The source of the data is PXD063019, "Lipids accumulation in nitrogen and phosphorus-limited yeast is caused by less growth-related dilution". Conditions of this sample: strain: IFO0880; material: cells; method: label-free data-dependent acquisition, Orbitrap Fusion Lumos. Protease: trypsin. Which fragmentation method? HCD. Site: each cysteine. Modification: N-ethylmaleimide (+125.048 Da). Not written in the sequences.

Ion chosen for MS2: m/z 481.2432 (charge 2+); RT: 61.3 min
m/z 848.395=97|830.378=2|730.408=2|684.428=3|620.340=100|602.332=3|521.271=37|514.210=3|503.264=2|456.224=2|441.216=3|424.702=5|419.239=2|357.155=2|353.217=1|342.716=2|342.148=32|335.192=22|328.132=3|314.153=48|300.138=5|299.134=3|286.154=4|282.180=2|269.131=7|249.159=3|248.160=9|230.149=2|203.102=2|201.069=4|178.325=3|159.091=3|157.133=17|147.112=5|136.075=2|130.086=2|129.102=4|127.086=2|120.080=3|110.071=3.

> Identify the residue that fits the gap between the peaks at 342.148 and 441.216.
The spacing comes out at 99.068. That corresponds to valine (V), residue mass 99.068.

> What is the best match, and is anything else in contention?
#1 LCVWSTK, probability 99%

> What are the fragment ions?
147.11 [y1], 248.16 [y2], 335.19 [y3], 521.27 [y4], 620.34 [y5], 848.40 [y6], 424.70 [y6++], 342.15 [b2], 441.22 [b3], 129.10 [y1-H2O], 130.09 [y1-NH3], 230.15 [y2-H2O], 503.26 [y4-H2O], 602.33 [y5-H2O], 830.38 [y6-H2O], 314.15 [a2], 286.15 [int VW], 300.14 [int CV-CO], 328.13 [int CV], 514.21 [int CVW], 159.09 [W immonium]

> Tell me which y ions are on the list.
y1, y2, y3, y4, y5 and y6.

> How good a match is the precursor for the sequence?
The mass error is -2.1 ppm, as the calculated m/z is 481.2442.

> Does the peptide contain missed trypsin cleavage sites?
The peptide contains none.